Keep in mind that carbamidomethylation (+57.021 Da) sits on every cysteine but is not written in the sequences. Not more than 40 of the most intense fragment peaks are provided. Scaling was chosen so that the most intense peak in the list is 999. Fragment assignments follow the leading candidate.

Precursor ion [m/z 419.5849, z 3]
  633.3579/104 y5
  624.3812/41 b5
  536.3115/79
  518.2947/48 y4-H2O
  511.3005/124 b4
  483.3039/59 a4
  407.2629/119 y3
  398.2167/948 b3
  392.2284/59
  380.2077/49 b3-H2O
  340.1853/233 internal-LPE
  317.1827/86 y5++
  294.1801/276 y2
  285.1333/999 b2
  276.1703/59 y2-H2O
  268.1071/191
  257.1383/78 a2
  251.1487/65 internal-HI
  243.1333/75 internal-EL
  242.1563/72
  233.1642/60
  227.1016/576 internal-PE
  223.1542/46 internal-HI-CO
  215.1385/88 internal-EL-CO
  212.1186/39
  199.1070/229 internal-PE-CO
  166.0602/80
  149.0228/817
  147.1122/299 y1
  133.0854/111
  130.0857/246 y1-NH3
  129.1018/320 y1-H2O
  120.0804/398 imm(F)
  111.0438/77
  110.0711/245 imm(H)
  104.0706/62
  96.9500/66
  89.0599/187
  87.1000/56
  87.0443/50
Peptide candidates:
  FHIILPELFK, probability 99%
Modifications: none
Formula: C64H97N13O13
Error: -0.0 ppm
Bonds covered: 7 of 9
Order not shown by the fragments: F1-H2, P6-E7

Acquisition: Proteolysis: trypsin. How were the ions fragmented? By HCD.